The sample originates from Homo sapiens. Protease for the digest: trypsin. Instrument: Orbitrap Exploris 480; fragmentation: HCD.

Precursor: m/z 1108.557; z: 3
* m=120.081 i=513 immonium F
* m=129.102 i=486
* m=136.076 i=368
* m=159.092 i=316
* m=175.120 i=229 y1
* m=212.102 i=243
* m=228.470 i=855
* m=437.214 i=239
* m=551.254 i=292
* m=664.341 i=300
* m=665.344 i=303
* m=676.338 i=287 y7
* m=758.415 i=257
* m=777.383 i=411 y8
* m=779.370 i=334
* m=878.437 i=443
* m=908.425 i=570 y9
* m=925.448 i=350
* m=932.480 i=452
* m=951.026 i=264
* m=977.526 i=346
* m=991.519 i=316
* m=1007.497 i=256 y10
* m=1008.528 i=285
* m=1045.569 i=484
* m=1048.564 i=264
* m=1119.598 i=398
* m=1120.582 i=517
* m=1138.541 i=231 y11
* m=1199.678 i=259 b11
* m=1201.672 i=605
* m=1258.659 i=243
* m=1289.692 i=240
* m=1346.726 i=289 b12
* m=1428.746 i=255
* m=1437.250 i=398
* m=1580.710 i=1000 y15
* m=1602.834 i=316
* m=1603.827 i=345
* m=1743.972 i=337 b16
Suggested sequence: LFGALLERGELFVGQLPSEEMVMTGSQGATR
Confidence: fairly high
Mods: none | Explained intensity: 29% | Cleavages seen: 9 of 30 | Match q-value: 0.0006